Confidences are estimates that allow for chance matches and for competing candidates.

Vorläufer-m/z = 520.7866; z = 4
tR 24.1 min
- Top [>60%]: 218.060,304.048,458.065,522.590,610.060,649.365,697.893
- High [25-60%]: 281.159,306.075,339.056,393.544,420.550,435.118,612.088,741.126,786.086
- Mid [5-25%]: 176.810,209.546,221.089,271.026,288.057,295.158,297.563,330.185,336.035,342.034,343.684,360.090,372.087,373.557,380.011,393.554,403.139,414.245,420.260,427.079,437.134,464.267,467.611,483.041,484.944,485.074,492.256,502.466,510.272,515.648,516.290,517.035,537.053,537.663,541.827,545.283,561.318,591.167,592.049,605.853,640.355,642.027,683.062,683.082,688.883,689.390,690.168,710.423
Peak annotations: 420.26 = y(8)++, 605.85 = y(11)++, 649.37 = y(12)++, 697.89 = y(13)++, 492.26 = b(4), 295.16 = b(5)++, 343.68 = b(6)++, 640.36 = y(12)-H2O++, 688.88 = y(13)-H2O++, 516.29 = precursor-H2O++++
Proposed sequence: FSRTPPPSEELLARGGPLR
Estimated confidence: 90%
Mods: none
Calculated mass: 2079.1225 Da
Share of listed intensity explained: 20%
Backbone bonds with an ion: 6 of 18
From protein: Peptide chain release factor 1-like, mitochondrial (Mtrf1l, Q8BJU9)
Residues: 18-36
Species: Mus musculus
Residues whose order the peaks leave open: F1-T4, E9-L11, L12-R19

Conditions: The sample is from Mus musculus. The sample: material: kidney; extract: endogenous peptide extract. Measurement was carried out with no protease digestion. Recorded on timsTOF HT.